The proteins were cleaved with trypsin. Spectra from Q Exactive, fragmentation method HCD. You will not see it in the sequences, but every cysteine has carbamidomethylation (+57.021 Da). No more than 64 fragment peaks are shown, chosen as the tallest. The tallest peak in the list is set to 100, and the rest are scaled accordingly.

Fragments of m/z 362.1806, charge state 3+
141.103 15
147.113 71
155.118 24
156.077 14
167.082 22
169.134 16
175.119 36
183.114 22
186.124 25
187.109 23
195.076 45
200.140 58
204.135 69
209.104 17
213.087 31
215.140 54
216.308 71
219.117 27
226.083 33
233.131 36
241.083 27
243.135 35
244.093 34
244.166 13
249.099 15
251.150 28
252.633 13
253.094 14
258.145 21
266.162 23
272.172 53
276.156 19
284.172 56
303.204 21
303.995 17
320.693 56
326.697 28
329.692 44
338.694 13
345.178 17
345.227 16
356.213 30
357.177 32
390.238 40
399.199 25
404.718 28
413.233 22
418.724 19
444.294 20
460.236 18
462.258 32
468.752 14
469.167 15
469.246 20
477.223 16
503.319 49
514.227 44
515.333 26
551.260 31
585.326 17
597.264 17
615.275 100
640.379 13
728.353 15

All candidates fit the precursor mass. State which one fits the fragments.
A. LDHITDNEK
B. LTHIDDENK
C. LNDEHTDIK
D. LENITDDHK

D fits best. Matched b and y ions by option: 2 for A, 2 for B, 1 for C and 8 for D.

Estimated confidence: 0.99
Peak identities: 615.275 = y5; 147.113 = y1; 284.172 = y2; 215.140 = a2; 514.227 = y4; 243.135 = b2; 357.177 = b3; 399.199 = y3; 266.162 = y2-H2O; 597.264 = y5-H2O; 477.223 = y8-H2O^2; 469.167 = internal-TDDH; 728.353 = y6